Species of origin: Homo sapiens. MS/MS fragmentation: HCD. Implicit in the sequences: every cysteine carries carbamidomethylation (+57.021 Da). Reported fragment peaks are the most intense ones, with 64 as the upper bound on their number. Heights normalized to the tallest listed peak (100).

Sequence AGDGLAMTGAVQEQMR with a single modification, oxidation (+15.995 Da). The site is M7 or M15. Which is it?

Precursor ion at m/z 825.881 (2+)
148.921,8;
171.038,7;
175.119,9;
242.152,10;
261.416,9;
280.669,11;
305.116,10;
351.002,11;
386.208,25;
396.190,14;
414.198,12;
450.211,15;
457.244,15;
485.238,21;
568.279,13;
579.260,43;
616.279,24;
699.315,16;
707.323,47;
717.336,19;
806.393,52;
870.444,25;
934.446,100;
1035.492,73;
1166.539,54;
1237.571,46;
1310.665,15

The ions y(6) at 806.393, y(8) at 934.446 and y(9) at 1035.492 fit M15 and not M7. The modification is located at M15, i.e. AGDGLAMTGAVQEQM(+15.99)R.

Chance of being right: 99%
Ions assigned: 175.119: y(1), 450.211: y(3), 579.260: y(4), 707.323: y(5), 806.393: y(6), 934.446: y(8), 1035.492: y(9), 1166.539: y(10), 1237.571: y(11), 414.198: b(5), 485.238: b(6), 616.279: b(7), 717.336: b(8), 870.444: y(8)-CH4SO, 396.190: b(5)-H2O, 699.315: b(8)-H2O, 386.208: a(5), 457.244: a(6), 242.152: internal GLA